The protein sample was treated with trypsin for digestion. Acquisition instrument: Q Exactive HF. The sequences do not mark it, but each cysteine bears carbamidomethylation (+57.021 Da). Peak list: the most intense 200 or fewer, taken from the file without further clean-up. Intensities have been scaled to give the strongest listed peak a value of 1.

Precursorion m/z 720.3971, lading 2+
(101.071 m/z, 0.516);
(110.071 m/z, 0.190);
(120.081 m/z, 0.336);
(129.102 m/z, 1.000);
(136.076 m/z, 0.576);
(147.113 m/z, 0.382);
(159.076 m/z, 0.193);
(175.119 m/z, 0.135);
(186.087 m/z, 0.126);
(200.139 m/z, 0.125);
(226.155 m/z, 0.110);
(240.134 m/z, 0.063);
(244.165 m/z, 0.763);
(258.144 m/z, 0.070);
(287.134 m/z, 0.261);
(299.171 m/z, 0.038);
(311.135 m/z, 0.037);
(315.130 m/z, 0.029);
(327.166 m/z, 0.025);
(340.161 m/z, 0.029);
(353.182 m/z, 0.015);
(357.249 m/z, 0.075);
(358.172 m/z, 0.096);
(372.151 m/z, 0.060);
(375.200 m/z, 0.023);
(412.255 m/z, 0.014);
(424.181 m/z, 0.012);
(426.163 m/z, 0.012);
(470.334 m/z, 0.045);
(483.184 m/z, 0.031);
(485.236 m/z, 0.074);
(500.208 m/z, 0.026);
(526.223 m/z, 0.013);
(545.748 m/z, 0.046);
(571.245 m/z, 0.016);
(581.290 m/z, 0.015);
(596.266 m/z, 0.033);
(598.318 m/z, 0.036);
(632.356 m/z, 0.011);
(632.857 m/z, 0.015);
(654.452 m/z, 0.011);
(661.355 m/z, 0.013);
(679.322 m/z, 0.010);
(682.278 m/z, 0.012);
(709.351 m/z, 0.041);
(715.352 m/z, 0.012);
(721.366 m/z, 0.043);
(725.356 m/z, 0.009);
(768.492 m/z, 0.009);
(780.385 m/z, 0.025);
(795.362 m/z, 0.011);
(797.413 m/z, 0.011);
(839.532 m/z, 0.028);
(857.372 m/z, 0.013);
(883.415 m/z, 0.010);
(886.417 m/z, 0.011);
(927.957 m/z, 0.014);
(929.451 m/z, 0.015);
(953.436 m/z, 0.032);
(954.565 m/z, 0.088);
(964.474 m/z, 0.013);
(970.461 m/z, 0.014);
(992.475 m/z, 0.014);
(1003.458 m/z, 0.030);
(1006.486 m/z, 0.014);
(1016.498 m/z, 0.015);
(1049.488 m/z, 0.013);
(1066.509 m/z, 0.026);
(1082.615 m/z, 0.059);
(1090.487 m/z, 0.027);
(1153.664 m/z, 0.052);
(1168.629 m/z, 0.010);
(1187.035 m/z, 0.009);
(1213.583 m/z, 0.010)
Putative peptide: TGQAQDANAILIPK
Estimated confidence: 99%
Share of listed intensity explained: 62%
Backbone bonds with an ion: 12 of 13
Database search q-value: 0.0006
Precursor neutral mass: 1438.780 Da
Labelled peaks: 129.102 [y1-H2O], 244.165 [y2], 101.071 [Imm-Q], 147.113 [y1], 287.134 [b3], 159.076 [b2], 226.155 [y2-H2O], 358.172 [b4], 954.565 [y9], 357.249 [y3], 372.151 [internal DANA], 1082.615 [y10], 1153.664 [y11], 470.334 [y4], 299.171 [internal NAI], 953.436 [b10-NH3], 340.161 [b4-H2O], 315.130 [internal AQD], 839.532 [y8], 1066.509 [b11-NH3], 632.857 [y12-H2O(2+) isotope], 412.255 [internal NAIL], 970.461 [b10], 857.372 [b9], 661.355 [y13-NH3(2+)], 654.452 [y6], 632.356 [y12-H2O(2+)], 768.492 [y7]